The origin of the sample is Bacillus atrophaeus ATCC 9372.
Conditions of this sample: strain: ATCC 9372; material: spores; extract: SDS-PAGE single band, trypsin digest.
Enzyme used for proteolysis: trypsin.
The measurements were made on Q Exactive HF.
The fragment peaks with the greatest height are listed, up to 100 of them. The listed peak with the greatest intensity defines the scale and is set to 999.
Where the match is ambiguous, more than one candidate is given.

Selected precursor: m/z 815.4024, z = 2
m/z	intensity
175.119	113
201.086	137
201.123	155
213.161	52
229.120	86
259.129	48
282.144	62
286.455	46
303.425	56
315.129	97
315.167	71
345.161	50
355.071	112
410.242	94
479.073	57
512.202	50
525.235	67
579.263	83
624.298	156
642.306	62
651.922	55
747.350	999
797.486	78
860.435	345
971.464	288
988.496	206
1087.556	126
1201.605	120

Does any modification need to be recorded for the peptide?
The answer is no.

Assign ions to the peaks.
  579.263 y5
  747.350 y7
  860.435 y8
  988.496 y9
  1087.556 y10
  1201.605 y11
  229.120 b2
  642.306 b6
  259.129 y2-NH3
  971.464 y9-NH3
  282.144 b3-H2O
  525.235 b5-H2O
  624.298 b6-H2O
  201.123 a2
  201.086 internal AE
  315.129 internal AEN
  410.242 internal QLPA

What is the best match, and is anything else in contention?
EVAENVQLPASDTEK
Probability correct: 99%

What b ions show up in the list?
b2 and b6.

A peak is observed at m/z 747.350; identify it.
m/z 747.350 is identified as y7, representing the last 7 residues (PASDTEK), charge 1+.